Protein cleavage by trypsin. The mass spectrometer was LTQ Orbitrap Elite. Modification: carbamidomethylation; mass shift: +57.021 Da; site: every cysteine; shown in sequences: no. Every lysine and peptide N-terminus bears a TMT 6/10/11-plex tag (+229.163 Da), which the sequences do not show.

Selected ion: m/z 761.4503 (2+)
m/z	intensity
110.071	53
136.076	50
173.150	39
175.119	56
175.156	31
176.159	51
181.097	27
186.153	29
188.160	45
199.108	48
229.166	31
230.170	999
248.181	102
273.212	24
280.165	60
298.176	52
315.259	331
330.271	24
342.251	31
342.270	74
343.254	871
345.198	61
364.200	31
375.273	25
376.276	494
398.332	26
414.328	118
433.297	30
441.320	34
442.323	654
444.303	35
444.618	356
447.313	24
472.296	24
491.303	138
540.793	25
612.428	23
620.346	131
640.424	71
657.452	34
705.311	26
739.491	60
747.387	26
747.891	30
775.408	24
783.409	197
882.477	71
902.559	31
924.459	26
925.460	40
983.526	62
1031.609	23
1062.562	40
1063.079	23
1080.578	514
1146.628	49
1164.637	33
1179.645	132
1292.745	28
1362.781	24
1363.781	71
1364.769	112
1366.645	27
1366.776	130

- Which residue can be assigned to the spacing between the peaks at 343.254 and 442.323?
  Between the peaks lies a gap of 99.069, matching valine (V), for which the residue mass is 99.068.

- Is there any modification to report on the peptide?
  No reportable modification.

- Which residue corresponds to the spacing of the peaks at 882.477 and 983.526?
  The spacing of 101.049 matches threonine (T), whose residue mass is 101.048.

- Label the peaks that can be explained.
  y1 +K at 376.276 | y2 +D at 491.303 | y3 +E at 620.346 | y4 +Y at 783.409 | y5 +V at 882.477 | y6 +T at 983.526 | y7 +P at 1080.578 | y7^2 at 540.793 | y8 +V at 1179.645 | b1 +I at 343.254 | b2 +V at 442.323 | b4 +PT at 640.424 | b5 +V at 739.491 | b6 +Y at 902.559 | b8 +ED at 1146.628 | y7-H2O at 1062.562 | a1 at 315.259 | a2 at 414.328 | a4 at 612.428 | internal PT-H2O at 181.097 | internal PT at 199.108 | internal VPT-H2O at 280.165 | internal VPT at 298.176 | internal PTVYED at 705.311 | immonium Y at 136.076 | whole tag at 230.170

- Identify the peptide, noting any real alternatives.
  IVPTVYEDK [almost certain, 99%]